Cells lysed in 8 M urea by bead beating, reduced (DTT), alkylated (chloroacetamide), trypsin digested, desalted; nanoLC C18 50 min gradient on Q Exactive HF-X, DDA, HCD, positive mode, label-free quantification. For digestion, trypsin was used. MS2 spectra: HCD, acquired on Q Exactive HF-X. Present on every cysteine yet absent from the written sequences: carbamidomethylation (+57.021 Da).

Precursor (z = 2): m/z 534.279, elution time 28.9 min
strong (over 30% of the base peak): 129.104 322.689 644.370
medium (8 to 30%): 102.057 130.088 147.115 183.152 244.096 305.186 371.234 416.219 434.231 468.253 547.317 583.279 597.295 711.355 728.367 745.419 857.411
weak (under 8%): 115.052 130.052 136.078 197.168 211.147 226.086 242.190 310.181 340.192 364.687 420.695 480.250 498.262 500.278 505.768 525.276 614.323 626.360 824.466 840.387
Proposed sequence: GGELKDGTYK - firm, 99%
Modifications: none
Elemental formula: C46H74N12O17
Intensity explained: 34%
Bonds covered: 7 of 9
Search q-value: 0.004
Order taken from the database: L4-K5, G7-T8
Fragment annotation:
m/z 147.115: y1
m/z 310.181: y2
m/z 468.253: y4
m/z 583.279: y5
m/z 824.466: y7
m/z 505.768: y9 2+
m/z 115.052: b2
m/z 244.096: b3
m/z 129.104: y1-H2O
m/z 130.088: y1-NH3
m/z 226.086: b3-H2O
m/z 525.276: prec-H2O 2+
m/z 371.234: internal ELK
m/z 102.057: imm. E
m/z 136.078: imm. Y